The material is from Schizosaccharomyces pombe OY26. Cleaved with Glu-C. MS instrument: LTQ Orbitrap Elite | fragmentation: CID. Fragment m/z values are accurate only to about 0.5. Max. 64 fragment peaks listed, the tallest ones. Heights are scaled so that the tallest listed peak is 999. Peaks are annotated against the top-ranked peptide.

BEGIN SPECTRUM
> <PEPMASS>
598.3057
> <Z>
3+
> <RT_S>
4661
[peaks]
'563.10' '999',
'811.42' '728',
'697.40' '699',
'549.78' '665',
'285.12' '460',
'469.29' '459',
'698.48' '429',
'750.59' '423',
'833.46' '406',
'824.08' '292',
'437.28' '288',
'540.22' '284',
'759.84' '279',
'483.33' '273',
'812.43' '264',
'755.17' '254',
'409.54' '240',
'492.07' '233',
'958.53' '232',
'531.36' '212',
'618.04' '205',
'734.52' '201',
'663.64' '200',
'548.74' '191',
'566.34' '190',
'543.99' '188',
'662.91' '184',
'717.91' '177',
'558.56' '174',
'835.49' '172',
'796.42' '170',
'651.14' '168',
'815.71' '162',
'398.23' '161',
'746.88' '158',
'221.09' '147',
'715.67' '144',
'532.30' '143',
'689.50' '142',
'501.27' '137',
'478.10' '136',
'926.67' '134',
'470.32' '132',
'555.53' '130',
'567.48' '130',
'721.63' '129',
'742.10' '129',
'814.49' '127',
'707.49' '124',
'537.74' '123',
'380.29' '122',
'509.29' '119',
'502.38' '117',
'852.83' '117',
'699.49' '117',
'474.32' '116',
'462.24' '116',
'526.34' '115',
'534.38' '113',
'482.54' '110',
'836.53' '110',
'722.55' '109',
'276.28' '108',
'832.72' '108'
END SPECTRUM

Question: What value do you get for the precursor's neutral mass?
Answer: Neutral mass: 1791.895 Da; formula: (m/z − 1.00728) × 3.

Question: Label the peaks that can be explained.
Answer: y2 = 285.12; y3 = 398.23; y4 = 469.29; y6 = 697.40; y7 = 811.42; y8 = 958.53; b2 = 276.28; b6 = 734.52; b7 = 835.49; b8^2 = 492.07; b9^2 = 548.74; b11^2 = 662.91; b13^2 = 755.17; y5-H2O = 566.34; y13-H2O^2 = 750.59; y4 M+1 = 470.32; y7 M+1 = 812.43; b7 M+1 = 836.53

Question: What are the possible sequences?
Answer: {"KFKQAMTFNLDALHE": "99%"}

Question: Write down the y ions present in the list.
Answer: y2, y3, y4, y6, y7 and y8.

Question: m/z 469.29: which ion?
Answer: The m/z 469.29 peak is y4, meaning the last 4 residues (ALHE), charge 1+.